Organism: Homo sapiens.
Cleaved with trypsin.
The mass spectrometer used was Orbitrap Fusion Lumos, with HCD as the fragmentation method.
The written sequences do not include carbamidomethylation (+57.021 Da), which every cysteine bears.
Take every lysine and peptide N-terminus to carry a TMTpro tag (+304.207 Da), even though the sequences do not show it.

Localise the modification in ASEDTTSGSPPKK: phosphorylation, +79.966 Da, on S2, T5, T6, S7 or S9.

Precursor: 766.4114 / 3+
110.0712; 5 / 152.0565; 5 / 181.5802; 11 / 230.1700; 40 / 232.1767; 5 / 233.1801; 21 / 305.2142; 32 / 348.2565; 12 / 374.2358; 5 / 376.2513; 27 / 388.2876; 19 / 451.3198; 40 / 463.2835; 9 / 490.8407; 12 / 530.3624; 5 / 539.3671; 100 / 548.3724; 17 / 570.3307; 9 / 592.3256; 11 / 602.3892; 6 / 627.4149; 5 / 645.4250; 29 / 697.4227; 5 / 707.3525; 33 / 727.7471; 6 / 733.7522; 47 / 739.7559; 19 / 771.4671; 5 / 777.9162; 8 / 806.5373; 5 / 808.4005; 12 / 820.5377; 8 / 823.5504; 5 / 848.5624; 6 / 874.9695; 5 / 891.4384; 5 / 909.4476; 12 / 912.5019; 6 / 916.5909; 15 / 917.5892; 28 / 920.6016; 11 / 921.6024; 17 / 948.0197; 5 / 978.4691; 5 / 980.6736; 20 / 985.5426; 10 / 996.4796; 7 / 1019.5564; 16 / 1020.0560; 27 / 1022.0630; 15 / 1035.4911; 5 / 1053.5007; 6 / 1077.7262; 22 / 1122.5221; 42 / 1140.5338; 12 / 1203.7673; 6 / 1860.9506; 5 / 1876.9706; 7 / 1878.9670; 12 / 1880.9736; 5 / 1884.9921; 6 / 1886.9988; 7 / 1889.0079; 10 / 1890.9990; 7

Answer: S9 (ASEDTTSGS[+79.9663]PPKK). Ion evidence (b7 at 996.4796 and b8 at 1053.5007) fits S9, not S7. It is S9, and not T6, that fits b7 at 996.4796 and b8 at 1053.5007. The site that agrees with b5 at 808.4005, b7 at 996.4796 and b8 at 1053.5007 is S9 and not T5.

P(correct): 0.99
Peak labels: 451.32 y1, 980.67 y3, 490.84 y3^2, 1077.73 y4, 539.37 y4^2, 376.25 b1, 463.28 b2, 592.33 b3, 707.35 b4, 808.40 b5, 909.45 b6, 996.48 b7, 1053.50 b8, 1203.77 y6-H3PO4, 602.39 y6-H3PO4^2, 912.50 y12-H3PO4^2, 891.44 b6-H2O, 978.47 b7-H2O, 1035.49 b8-H2O, 1122.52 b9-H3PO4, 874.97 b12-H3PO4^2, 348.26 a1, 733.75 p-H3PO4^3, 530.36 int PK, 627.41 int PPK, 305.21 intact tag